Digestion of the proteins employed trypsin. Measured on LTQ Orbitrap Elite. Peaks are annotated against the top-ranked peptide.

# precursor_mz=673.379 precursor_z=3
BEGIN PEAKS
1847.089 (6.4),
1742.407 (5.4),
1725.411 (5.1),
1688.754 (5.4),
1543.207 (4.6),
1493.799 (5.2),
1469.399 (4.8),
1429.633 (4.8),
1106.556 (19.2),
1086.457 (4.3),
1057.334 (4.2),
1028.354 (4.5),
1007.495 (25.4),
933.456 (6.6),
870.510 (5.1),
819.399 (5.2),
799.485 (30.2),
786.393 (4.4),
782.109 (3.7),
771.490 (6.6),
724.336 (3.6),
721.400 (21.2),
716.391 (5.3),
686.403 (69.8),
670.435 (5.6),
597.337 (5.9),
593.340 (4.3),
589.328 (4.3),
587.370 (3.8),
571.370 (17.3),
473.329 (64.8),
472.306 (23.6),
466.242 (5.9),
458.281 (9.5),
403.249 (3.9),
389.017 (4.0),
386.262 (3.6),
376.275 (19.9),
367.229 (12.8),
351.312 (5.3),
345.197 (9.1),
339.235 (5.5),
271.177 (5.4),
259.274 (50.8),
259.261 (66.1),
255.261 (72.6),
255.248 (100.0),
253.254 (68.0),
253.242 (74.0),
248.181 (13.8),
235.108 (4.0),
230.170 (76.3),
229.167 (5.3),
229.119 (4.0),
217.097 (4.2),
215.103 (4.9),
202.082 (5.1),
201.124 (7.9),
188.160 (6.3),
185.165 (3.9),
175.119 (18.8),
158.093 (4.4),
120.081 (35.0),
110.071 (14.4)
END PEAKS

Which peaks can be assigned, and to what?
175.119 [y1 +R] | 593.340 [y5] | 721.400 [y7 +GA] | 1007.495 [y10 +GND] | 1106.556 [y11 +V] | 472.306 [b2 +NK(tmt)] | 571.370 [b3 +V] | 686.403 [b4 +D] | 799.485 [b5 +L] | 158.093 [y1-NH3] | 271.177 [y2-NH3] | 819.399 [y8-NH3] | 771.490 [a5] | 120.081 [immonium F] | 230.170 [intact tag]

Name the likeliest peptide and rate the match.
NK(tmt)VDLIVGNDGAFSAIR
ID confidence: secure, 99%
Not ruled out: n/a

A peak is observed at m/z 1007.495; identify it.
m/z: 1007.495 | Ion: y10 | Description: the last 10 residues (GNDGAFSAIR), charge 1+